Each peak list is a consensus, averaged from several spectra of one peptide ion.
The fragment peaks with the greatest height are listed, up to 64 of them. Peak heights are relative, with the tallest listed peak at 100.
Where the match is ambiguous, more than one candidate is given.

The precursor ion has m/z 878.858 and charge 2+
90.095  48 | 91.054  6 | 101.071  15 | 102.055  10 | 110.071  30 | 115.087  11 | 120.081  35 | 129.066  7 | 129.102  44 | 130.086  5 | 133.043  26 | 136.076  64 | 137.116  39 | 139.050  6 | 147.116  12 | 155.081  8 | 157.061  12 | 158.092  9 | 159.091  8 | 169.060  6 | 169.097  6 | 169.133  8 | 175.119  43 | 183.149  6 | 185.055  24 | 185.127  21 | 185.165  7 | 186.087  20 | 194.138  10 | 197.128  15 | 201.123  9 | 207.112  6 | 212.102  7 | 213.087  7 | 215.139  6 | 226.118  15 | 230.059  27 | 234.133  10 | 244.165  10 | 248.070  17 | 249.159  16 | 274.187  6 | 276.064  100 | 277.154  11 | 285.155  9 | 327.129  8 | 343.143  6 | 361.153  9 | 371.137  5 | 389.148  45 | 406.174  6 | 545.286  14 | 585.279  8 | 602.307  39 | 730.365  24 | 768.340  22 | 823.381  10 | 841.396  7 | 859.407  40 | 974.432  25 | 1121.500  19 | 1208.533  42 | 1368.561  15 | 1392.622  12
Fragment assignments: immonium Q (101.071), immonium E (102.055), immonium F (120.081), a(1) (133.043), internal GP (155.081), y(1)-NH3 (158.092), internal PA (169.097), y(1) (175.119), internal QG (186.087), internal GPA (226.118), a(2) (248.070), y(2) (274.187), b(2) (276.064), a(3) (361.153), b(3)-H2O (371.137), b(3) (389.148), y(5) (545.286), y(6)-NH3 (585.279), y(6) (602.307), y(7) (730.365), y(8)-H2O (841.396), y(8) (859.407), y(9) (974.432), y(10) (1121.500), y(11) (1208.533), y(12) (1368.561)
Call: C(+57.02)DLC(+57.02)SFDEQGPACVR [high, 99%]
Modifications: carbamidomethylation on C1 and carbamidomethylation on C4
Elemental formula: C70H109N21O26S3
Intensity explained: 51%
Bond coverage: 11 of 14
Taxon: Escherichia coli

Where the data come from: Organism of origin: Escherichia coli. Dissociation method: HCD.